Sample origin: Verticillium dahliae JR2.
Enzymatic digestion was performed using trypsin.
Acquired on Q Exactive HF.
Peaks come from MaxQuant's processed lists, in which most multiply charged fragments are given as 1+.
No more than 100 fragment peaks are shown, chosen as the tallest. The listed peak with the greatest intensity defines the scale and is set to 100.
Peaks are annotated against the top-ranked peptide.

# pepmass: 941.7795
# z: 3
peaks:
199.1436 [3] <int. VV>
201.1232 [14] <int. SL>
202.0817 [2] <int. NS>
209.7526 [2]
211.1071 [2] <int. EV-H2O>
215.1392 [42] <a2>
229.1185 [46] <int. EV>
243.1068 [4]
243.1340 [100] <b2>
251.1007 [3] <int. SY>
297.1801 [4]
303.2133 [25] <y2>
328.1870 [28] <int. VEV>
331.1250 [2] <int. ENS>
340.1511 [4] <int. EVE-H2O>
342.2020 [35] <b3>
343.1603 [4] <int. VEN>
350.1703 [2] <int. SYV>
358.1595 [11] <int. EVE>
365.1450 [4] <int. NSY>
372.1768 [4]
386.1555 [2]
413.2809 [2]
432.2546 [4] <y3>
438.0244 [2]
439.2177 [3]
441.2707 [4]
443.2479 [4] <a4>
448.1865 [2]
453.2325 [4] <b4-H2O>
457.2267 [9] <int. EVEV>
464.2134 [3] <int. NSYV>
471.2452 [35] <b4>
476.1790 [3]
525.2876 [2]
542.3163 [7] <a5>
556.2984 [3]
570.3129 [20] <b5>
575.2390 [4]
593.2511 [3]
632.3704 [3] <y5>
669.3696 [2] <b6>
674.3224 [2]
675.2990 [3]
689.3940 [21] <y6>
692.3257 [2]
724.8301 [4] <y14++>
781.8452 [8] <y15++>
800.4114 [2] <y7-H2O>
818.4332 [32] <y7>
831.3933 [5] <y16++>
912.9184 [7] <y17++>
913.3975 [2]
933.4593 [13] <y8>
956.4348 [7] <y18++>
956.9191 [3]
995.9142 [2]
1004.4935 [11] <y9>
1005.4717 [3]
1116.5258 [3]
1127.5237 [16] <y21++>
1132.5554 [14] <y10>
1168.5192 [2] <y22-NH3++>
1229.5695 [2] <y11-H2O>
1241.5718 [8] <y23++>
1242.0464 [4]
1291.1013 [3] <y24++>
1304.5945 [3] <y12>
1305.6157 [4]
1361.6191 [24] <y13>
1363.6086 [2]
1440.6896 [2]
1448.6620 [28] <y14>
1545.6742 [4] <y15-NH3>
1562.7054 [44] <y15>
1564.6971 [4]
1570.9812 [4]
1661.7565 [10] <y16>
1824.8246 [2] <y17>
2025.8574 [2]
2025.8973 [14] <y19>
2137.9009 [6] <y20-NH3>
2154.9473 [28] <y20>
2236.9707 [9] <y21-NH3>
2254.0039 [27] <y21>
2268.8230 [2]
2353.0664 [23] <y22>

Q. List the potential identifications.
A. LEVEVVENSYVNSGGDQADEGSLEKR
Confidence: secure, 99%

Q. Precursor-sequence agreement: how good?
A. Calculation gives m/z 941.7808, hence an error of -1.4 ppm.

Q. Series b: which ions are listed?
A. b2, b3, b4, b5 and b6.

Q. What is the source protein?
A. Uncharacterized protein (BJF96_g3278, A0AA44WLC8), residues 324 to 349 (other genes whose proteins hold it: 1).